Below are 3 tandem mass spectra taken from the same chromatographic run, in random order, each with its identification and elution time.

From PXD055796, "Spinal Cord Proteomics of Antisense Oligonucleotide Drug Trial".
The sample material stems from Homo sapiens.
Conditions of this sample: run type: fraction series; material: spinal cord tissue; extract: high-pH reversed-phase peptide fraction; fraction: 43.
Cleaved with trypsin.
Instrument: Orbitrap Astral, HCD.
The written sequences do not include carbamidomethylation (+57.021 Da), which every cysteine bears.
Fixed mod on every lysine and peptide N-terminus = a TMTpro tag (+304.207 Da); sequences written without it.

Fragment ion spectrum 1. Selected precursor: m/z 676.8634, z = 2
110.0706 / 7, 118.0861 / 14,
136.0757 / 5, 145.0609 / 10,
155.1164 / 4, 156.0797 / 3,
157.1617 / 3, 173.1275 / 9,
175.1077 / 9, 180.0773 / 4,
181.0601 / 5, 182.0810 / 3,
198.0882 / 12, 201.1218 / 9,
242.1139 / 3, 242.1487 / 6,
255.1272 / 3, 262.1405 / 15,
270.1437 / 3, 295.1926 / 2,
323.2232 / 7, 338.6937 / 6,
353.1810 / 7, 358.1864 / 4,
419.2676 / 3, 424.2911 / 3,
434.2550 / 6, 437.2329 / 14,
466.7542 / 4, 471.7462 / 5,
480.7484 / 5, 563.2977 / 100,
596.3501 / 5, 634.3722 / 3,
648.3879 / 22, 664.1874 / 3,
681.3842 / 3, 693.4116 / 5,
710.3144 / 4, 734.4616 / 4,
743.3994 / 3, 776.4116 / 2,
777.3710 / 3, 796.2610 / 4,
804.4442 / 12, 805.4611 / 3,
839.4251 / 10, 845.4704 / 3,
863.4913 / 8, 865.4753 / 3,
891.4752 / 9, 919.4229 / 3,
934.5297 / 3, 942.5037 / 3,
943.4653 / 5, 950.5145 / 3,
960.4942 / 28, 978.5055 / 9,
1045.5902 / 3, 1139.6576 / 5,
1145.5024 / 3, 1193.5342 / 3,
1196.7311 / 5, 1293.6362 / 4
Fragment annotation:
118.0861,y1+ +V
175.1077,y2+ +G
262.1405,y3+ +S
434.2550,b1+ +E
563.2977,b2+ +E
804.4442,b4+ +IQ
891.4752,b5+ +S
978.5055,b6+ +S
960.4942,b6-H2O+
648.3879,a3+
950.5145,a6+
145.0609,internal SG
173.1275,internal SI-CO
201.1218,internal SI
242.1487,internal IQ
Shortlist:
* EEIQSSISGV, 99%
RT: 6.6 min

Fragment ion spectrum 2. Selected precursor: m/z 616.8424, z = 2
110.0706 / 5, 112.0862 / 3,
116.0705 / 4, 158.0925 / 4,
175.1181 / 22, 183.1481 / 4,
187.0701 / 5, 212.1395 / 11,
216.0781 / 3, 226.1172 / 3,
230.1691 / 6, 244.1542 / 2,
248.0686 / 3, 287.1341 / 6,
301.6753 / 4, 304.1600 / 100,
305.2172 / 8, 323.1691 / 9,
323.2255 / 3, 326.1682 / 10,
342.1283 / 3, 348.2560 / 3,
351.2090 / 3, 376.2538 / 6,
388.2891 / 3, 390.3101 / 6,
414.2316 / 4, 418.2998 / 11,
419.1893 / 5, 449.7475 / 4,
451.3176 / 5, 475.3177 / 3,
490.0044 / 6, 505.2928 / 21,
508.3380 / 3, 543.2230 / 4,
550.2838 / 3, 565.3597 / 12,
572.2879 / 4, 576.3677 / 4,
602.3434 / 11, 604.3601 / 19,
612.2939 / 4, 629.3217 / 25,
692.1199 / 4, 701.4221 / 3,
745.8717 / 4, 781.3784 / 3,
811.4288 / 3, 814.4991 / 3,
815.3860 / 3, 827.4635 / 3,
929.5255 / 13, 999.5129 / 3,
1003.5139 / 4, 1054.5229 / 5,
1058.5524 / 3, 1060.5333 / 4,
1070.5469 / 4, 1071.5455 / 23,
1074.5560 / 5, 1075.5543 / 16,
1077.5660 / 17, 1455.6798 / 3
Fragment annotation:
175.1181,y1+ +R
304.1600,y2+ +E
419.1893,y3+ +D
629.3217,y5+ +PI
815.3860,y7+ +GE
418.2998,b1+ +I
475.3177,b2+ +G
604.3601,b3+ +E
701.4221,b4+ +P
814.4991,b5+ +I
929.5255,b6+ +D
1058.5524,b7+ +E
158.0925,y1-NH3+
287.1341,y2-NH3+
612.2939,y5-NH3+
576.3677,a3+
187.0701,internal GE
326.1682,internal PID
112.0862,imm R-NH3
Shortlist:
* IGEPIDER, 99%
RT: 3.3 min

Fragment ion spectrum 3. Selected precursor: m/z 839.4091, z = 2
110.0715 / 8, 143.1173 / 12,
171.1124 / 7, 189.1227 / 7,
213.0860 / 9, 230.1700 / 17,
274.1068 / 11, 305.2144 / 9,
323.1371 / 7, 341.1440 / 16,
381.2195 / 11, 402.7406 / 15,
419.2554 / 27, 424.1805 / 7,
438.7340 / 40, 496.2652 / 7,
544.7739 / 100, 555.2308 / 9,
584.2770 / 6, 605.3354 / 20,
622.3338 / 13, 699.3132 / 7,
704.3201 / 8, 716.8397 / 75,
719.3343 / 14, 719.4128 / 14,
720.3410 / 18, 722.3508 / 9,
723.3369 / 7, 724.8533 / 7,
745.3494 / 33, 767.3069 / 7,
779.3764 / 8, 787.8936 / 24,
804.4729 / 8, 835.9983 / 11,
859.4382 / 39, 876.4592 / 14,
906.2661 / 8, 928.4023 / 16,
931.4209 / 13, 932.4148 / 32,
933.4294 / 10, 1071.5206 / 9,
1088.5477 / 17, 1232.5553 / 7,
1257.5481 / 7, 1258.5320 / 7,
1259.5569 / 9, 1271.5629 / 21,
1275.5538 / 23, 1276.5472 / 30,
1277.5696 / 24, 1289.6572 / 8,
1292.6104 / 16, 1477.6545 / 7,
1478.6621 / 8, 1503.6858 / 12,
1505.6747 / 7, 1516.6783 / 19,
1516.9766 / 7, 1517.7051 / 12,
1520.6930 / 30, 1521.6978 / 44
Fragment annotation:
189.1227,y2+ +LG
1259.5569,y11+
419.2554,b1+ +N
605.3354,b2+ +W
876.4592,b4+ +RD
1088.5477,b6+ +PD
544.7739,b6++
716.8397,b9++ +QTD
745.3494,b10++ +G
171.1124,y2-H2O+
859.4382,b4-NH3+
1071.5206,b6-NH3+
341.1440,internal PDQ
305.2144,tag ion
Shortlist:
* NWRDPDQTDGLG, 99%
RT: 4.1 min